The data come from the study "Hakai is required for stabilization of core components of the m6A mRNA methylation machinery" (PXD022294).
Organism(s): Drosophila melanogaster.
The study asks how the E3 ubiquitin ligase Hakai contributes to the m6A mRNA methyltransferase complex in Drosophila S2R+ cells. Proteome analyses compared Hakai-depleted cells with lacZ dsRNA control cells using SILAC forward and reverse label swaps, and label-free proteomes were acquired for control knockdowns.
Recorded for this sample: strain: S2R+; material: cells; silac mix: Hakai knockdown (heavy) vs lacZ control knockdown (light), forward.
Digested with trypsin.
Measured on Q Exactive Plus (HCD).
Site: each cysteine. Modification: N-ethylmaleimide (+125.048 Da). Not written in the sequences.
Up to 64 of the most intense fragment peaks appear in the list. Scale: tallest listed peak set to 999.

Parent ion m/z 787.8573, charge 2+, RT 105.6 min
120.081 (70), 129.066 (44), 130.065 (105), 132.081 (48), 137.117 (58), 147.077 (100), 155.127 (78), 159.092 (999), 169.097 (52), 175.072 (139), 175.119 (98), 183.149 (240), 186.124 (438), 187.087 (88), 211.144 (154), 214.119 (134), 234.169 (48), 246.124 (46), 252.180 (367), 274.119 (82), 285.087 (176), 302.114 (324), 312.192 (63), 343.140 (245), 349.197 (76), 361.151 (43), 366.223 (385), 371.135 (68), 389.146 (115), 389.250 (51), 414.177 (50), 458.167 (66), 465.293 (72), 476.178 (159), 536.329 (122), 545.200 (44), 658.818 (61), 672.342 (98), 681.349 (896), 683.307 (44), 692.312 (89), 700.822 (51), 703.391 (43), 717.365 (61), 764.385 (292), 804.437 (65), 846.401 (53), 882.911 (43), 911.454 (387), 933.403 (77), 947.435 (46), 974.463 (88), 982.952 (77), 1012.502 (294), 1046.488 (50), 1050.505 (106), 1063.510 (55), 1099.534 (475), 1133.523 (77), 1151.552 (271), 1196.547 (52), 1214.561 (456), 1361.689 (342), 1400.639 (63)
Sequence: SSWDSTFCAVNPK[+8.0142] [very high, 99%]
Calculated mass: 1573.6962 Da | Precursor error: +2.4 ppm | Residues the ladder does not order: none
Labelled peaks:
- y1, 155.127
- y2, 252.180
- y3, 366.223
- y4, 465.293
- y5, 536.329
- y6, 764.385
- y7, 911.454
- y8, 1012.502
- y9, 1099.534
- y10, 1214.561
- y11, 1400.639
- y11^2, 700.822
- b2, 175.072
- b3, 361.151
- b4, 476.178
- y1-H2O, 137.117
- y2-H2O, 234.169
- y3-NH3, 349.197
- y10-H2O, 1196.547
- y11-NH3^2, 692.312
- b3-H2O, 343.140
- b4-H2O, 458.167
- b5-H2O, 545.200
- a2, 147.077
- VN-CO internal, 186.124
- VN internal, 214.119
- SW-CO internal, 246.124
- SW internal, 274.119
- WD internal, 302.114
- SWD-H2O internal, 371.135
- SWD internal, 389.146
- imm(F), 120.081
- imm(W), 159.092